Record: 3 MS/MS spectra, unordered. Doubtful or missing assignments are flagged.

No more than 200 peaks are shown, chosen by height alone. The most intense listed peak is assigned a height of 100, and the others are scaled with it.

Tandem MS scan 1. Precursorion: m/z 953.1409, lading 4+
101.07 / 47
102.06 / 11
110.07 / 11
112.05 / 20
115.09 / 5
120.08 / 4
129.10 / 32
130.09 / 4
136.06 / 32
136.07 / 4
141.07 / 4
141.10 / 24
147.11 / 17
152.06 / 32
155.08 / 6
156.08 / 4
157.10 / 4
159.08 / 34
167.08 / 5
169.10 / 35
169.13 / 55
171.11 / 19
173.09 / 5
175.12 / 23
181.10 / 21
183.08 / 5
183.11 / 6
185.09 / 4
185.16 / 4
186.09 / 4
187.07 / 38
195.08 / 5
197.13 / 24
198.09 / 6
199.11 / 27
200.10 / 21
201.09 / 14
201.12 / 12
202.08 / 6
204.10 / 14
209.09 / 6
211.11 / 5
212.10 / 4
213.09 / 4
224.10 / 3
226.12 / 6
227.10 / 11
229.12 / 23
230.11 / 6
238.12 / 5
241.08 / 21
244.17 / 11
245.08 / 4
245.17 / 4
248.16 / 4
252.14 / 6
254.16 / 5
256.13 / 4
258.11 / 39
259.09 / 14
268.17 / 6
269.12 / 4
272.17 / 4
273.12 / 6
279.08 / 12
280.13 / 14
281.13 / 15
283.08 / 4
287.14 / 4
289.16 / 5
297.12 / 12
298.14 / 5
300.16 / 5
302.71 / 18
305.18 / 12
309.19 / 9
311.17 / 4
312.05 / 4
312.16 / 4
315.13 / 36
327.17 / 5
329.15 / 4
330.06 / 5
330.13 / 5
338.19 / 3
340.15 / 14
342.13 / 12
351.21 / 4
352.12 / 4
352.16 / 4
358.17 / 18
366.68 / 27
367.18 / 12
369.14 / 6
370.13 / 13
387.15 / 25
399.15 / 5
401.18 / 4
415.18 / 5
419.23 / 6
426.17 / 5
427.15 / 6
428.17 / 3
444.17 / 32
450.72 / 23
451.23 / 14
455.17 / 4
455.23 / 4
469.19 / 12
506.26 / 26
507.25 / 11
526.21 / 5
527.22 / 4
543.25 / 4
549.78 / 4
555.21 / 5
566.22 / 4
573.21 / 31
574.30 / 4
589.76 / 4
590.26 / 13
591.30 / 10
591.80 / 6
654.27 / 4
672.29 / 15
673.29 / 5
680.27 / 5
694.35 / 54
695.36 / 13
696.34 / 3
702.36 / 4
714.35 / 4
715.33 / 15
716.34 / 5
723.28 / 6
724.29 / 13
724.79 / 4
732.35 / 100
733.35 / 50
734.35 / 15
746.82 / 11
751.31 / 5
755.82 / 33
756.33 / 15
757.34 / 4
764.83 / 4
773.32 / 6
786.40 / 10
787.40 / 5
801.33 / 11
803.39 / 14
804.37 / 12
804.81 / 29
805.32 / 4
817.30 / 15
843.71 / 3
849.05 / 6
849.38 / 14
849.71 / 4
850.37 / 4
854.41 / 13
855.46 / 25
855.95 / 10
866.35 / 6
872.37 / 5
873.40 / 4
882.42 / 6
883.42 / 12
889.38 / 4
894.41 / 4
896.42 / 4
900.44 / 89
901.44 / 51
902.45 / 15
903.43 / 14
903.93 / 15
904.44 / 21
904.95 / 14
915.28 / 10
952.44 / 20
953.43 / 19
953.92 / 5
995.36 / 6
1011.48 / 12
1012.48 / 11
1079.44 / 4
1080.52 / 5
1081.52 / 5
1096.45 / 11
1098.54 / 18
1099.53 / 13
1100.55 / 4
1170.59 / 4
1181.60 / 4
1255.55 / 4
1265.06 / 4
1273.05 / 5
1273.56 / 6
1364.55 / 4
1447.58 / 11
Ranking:
1. DAQEEVEAPVPEDSHNADETAGS(ph)AT(ph)PTPAPESNGTK with an M+1 precursor - very low
2. DAQEEVEAPVPEDS(ph)HNADETAGSAT(ph)PTPAPESNGTK with an M+1 precursor - very low
3. DAQEEVEAPVPEDSHNADET(ph)AGSAT(ph)PTPAPESNGTK with an M+1 precursor - very low
The site of the modification is ambiguous.
From protein: KH domain RNA binding protein (NCU09237, Q7SCU3)
Labelled peaks under the best match: y7 at 732.35, y9 at 900.44, y9 M+1 at 901.44, y7 M+1 at 733.35, Imm-Q at 101.07, b2 at 187.07, b3 at 315.13, a2 at 159.08, b4 at 444.17, y1-H2O at 129.10, b5 at 573.21, y7++ at 366.68, y5 at 506.26, y9++ at 450.72, y7-NH3++ at 358.17, y11 at 1098.54, y1 at 147.11, b6 at 672.29, y9 M+2 at 902.45, y7-NH3 at 715.33, y7 M+2 at 734.35, y8 at 803.39, int(EAP-H2O) at 280.13, y9++ M+1 at 451.23, b3-H2O at 297.12, y9-NH3 at 883.42, y3 at 305.18, y7++ M+1 at 367.18, b7 at 801.33, Imm-E at 102.06, Imm-H at 110.07, y12-H3PO4++ at 591.30, y4 at 419.23, b4-NH3 at 427.15, int(TAG) at 230.11, int(APV) at 268.17, int(NGT) at 273.12, y12-H3PO4++ M+1 at 591.80, y11-NH3 at 1081.52, b5-H2O at 555.21, int(VEA) at 300.16, b8 at 872.37, int(PEDSHN) at 680.27, y11-H2O at 1080.52, b6 M+1 at 673.29, y7-NH3 M+1 at 716.34, b4-H2O at 426.17, int(EAP) at 298.14, b6-H2O at 654.27, y7-H2O at 714.35, y1-NH3 at 130.09, int(PEDSH) at 566.22, int(TAG-H2O) at 212.10, y11++ at 549.78, a3 at 287.14, y31+++ at 1079.44, y2 at 248.16, y18-H3PO4++ at 889.38, int(AQE) at 329.15

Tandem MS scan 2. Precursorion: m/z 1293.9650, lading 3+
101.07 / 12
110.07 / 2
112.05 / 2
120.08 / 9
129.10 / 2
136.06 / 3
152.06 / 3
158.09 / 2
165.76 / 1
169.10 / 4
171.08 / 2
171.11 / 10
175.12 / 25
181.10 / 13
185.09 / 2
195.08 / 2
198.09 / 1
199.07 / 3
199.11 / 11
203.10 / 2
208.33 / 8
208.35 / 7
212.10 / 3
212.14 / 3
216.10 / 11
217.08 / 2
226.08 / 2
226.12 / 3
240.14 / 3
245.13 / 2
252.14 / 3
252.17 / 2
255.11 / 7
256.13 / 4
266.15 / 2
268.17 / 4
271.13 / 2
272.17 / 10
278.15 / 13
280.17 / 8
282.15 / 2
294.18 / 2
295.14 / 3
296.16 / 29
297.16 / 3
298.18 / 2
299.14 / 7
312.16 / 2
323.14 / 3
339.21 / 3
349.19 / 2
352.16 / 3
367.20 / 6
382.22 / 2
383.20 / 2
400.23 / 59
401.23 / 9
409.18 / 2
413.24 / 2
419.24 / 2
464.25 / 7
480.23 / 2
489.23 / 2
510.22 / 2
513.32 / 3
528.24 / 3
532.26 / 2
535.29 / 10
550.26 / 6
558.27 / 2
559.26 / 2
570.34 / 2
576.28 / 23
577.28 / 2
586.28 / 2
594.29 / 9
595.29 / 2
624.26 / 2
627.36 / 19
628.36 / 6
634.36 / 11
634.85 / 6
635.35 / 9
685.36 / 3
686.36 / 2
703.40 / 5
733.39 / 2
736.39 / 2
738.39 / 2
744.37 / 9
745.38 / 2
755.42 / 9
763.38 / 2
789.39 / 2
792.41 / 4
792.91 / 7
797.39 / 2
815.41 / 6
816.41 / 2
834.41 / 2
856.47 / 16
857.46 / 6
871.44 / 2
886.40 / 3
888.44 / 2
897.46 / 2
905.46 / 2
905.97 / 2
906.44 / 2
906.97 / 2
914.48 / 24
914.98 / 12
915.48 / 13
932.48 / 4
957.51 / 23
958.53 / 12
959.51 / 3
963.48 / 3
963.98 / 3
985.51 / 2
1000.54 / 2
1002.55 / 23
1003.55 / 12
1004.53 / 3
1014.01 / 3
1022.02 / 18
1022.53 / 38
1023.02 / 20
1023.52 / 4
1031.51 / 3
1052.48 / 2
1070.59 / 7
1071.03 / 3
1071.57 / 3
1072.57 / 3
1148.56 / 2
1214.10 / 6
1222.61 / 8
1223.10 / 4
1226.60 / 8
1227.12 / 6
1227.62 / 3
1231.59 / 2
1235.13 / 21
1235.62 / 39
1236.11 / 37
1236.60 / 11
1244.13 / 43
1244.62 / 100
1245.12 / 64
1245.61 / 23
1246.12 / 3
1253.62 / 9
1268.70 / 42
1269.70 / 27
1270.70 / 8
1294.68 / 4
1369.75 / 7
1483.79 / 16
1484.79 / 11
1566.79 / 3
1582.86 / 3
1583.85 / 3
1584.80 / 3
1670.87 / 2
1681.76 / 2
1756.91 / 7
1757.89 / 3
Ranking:
1. TSQPPTPAAVS(ph)FGFQNNPTVSSVNTPTLTTQGGLPQR with an M+2 precursor - very low
2. TSQPPT(ph)PAAVSFGFQNNPTVSSVNTPTLTTQGGLPQR with an M+2 precursor - very low
3. TSQPPTPAAVSFGFQNNPT(ph)VSSVNTPTLTTQGGLPQR with an M+2 precursor - very low
4. TS(ph)QPPTPAAVSFGFQNNPTVSSVNTPTLTTQGGLPQR with an M+2 precursor - very low
The site of the modification is ambiguous.
Labelled peaks under the best match: y3 at 400.23, y12 at 1268.70, int(PPT) at 296.16, y12 M+1 at 1269.70, y1 at 175.12, y9 at 957.51, y6 at 627.36, y14 at 1483.79, y8 at 856.47, int(PPT-H2O) at 278.15, Imm-Q at 101.07, y14 M+1 at 1484.79, int(PPTPAA) at 535.29, y7 at 755.42, b6-H2O at 594.29, y3 M+1 at 401.23, y12++ M+1 at 635.35, Imm-F at 120.08, y12 M+2 at 1270.70, int(PTV-H2O) at 280.17, int(PPTPA) at 464.25, b3-H2O at 299.14, y13 at 1369.75, y17 at 1756.91, y10 at 1070.59, y8 M+1 at 857.46, y12++ at 634.85, y6 M+1 at 628.36, int(PTPA) at 367.20, int(GLP) at 268.17, b10-H2O at 932.48, int(PAA) at 240.14, y4 at 513.32, y15 at 1582.86, y31-H3PO4++ at 1584.80, int(PPT) M+1 at 297.16, int(LPQ) at 339.21, y5 at 570.34, y14-H2O++ at 733.39, b6-H2O M+1 at 595.29, y3-NH3 at 383.20, y1-NH3 at 158.09, int(TPTL) at 413.24, int(PTV) at 298.18, b2-H2O at 171.08, y7-NH3 at 738.39, y3-H2O at 382.22

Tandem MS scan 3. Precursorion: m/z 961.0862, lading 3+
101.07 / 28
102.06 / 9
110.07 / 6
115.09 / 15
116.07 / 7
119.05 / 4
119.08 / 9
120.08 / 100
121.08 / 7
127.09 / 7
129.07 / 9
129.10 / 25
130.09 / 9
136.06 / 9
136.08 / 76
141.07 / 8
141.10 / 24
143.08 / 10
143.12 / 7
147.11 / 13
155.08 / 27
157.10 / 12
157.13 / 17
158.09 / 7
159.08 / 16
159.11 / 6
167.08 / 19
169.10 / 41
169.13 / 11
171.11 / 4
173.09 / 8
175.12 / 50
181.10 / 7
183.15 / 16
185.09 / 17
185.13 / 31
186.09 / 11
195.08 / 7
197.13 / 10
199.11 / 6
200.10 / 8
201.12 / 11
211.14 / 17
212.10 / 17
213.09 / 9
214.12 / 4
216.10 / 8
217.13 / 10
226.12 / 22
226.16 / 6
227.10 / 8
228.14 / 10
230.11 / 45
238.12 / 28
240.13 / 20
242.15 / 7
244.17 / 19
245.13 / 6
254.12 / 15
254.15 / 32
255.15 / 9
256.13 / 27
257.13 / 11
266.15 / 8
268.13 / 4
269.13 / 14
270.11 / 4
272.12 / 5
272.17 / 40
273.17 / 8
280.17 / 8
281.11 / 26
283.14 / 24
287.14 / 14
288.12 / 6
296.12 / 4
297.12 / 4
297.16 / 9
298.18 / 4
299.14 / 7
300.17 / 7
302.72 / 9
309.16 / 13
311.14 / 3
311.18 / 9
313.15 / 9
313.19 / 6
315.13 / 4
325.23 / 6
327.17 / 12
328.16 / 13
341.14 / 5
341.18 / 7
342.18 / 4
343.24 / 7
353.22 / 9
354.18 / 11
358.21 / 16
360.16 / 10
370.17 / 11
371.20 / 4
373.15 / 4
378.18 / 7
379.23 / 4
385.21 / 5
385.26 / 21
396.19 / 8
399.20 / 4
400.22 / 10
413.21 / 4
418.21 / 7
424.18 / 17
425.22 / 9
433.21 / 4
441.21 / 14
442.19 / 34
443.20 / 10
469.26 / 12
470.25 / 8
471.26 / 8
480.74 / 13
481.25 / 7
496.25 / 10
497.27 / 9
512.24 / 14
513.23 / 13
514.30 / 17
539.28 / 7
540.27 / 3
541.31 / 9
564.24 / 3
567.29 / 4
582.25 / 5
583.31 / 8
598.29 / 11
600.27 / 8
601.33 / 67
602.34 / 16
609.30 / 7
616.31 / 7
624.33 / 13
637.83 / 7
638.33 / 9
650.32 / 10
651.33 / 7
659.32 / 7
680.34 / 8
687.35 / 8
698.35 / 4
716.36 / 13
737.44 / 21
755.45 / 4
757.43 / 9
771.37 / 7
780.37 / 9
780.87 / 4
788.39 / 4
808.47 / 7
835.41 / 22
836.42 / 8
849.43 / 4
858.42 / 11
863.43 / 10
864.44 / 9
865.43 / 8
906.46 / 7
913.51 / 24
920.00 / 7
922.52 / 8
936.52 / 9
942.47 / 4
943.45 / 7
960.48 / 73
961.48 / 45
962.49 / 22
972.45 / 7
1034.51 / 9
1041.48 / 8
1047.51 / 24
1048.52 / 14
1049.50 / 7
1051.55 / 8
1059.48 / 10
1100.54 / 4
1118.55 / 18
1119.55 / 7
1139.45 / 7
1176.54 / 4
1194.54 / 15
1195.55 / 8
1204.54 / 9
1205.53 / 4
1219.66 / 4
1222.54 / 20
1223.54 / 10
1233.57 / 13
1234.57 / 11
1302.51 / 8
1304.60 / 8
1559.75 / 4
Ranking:
1. RTQT(ph)EATSDSYPGTADASPFDSPLER with an M+2 precursor - very low
2. RT(ph)QTEATSDSYPGTADASPFDSPLER with an M+2 precursor - very low
3. RTQTEATS(ph)DSYPGTADASPFDSPLER with an M+2 precursor - very low
4. RTQTEAT(ph)SDSYPGTADASPFDSPLER with an M+2 precursor - very low
The site of the modification is ambiguous.
From protein: Delta-12 fatty acid desaturase (ods, Q7S463)
Labelled peaks under the best match: Imm-F at 120.08, Imm-Y at 136.08, y5 at 601.33, y1 at 175.12, int(GTA) at 230.11, int(PGTAD) at 442.19, Imm-Q at 101.07, int(PGT-H2O) at 238.12, int(PGT) at 256.13, y9 at 1047.51, b11-H3PO4 at 1222.54, y10 at 1118.55, y4 at 514.30, int(GTA-H2O) at 212.10, a3 at 358.21, y9 M+1 at 1048.52, y2-NH3 at 287.14, y11 at 1233.57, y6 at 716.36, int(PGTADA) at 513.23, y8++ at 480.74, int(PGTA) at 327.17, b4-H3PO4 at 469.26, y11 M+1 at 1234.57, b5-H3PO4 at 598.29, y7 at 863.43, int(PGTAD) M+1 at 443.20, b11-H3PO4 M+1 at 1223.54, y3-NH3 at 400.22, b10-H3PO4 at 1059.48, int(PFD) at 360.16, Imm-E at 102.06, y15++ at 780.37, y7 M+1 at 864.44, y4-NH3 at 497.27, b11-H2O at 1302.51, y5-H2O at 583.31, y12 at 1304.60, int(SPL-H2O) at 280.17, y8++ M+1 at 481.25, y15-H2O++ at 771.37, Imm-F M+1 at 121.08, b9-H3PO4 at 972.45, y8-NH3 at 943.45, y1-NH3 at 158.09, y10 M+1 at 1119.55, b10-H2O at 1139.45, int(TAD) at 288.12, int(TAD-H2O) at 270.11, int(SPL) at 298.18, y6-H2O at 698.35, y15++ M+1 at 780.87, y8-H2O at 942.47, y15 at 1559.75, y10-H2O at 1100.54

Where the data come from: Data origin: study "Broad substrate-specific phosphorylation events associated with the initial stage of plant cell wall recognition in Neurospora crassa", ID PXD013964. Taxon: Neurospora crassa. The proteins were cleaved with trypsin. Instrument | Q Exactive.